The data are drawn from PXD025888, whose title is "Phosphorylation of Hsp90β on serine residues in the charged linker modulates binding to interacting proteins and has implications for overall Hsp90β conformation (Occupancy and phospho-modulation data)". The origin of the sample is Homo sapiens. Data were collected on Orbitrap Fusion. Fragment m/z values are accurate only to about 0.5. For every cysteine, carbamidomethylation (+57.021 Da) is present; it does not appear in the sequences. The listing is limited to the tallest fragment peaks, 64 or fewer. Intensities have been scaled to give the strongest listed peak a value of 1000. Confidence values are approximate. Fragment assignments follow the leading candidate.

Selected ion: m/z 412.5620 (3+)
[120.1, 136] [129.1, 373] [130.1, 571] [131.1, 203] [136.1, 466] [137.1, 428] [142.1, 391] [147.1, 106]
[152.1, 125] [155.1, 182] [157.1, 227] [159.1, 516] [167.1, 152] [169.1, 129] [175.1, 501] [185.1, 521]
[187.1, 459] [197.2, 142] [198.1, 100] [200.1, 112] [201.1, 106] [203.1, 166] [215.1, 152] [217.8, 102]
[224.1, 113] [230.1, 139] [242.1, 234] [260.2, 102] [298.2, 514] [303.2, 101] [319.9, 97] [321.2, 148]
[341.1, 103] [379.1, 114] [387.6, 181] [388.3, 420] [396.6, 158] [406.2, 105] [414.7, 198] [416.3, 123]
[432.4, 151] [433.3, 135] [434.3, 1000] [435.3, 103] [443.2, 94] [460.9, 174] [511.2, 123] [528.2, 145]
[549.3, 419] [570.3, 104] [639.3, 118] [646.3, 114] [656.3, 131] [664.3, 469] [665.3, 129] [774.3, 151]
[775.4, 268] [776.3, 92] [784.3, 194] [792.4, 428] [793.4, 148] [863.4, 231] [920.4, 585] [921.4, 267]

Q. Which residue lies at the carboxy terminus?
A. That is lysine (K).

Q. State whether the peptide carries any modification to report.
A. Yes, it has a heavy SILAC label on R10 and a heavy SILAC label on K11.

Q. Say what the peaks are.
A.
| m/z | ion |
|---|---|
| 155.1 | y1 |
| 187.1 | a2 |
| 215.1 | b2 |
| 217.8 | y3 2+ |
| 303.2 | y2-H2O |
| 321.2 | y2 |
| 416.3 | y3-H2O |
| 432.4 | y7 2+ |
| 434.3 | y3 |
| 435.3 | y3 M+1 |
| 460.9 | y8 2+ |
| 511.2 | y9 2+ |
| 549.3 | y4 |
| 664.3 | y5 |
| 665.3 | y5 M+1 |
| 775.4 | y6-NH3 |
| 776.3 | y6-NH3 M+1 |
| 784.3 | b8-H2O |
| 792.4 | y6 |
| 793.4 | y6 M+1 |
| 863.4 | y7 |
| 920.4 | y8 |
| 921.4 | y8 M+1 |

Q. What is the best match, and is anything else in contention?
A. ITTGAQDDLR[Label:13C(6)15N(4)]K[Label:13C(6)15N(2)], probability 0.99

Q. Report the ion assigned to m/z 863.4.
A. You are looking at y7 at m/z 863.4, which corresponds to the last 7 residues (AQDDLRK), charge 1+.

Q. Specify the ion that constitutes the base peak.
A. m/z 434.3 is y3: the last 3 residues (LRK), charge 1+.

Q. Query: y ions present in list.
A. y1, y2, y3, y4, y5, y6, y7, y8 and y9.